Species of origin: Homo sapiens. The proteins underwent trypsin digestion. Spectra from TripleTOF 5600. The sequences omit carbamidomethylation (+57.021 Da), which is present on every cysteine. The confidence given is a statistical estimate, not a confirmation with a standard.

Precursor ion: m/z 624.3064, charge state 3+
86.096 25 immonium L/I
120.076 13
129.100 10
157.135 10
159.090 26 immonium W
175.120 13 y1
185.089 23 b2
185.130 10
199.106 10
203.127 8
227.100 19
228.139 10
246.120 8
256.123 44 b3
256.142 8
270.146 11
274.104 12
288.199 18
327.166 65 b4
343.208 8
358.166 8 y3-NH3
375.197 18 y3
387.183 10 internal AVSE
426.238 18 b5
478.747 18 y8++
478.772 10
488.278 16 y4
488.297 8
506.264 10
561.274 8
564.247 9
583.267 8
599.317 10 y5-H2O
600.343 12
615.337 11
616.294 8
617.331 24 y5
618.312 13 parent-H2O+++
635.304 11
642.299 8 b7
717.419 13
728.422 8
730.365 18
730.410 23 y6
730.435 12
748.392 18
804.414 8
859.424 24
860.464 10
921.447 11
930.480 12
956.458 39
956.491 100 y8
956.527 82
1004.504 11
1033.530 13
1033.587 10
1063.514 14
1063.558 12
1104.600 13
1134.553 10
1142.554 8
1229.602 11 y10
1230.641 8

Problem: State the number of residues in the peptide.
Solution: Residue count: 17.

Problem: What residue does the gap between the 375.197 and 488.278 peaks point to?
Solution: Taking the difference yields 113.081, in agreement with leucine or isoleucine (L/I), residue mass 113.084.

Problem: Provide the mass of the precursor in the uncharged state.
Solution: The m/z less the proton mass (1.00728), all multiplied by 3, is 1869.897 Da.

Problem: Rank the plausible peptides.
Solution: [+42.0106]-AAAAVSESWPELELAER
Posterior probability: 0.99

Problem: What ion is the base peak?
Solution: m/z 956.491 is assigned as y8, that is, the last 8 residues (PELELAER), charge 1+.

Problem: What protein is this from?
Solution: Leucine-rich repeat-containing protein 47 (LRRC47, Q8N1G4), residues 2 to 18.

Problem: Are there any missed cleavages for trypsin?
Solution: Zero missed sites.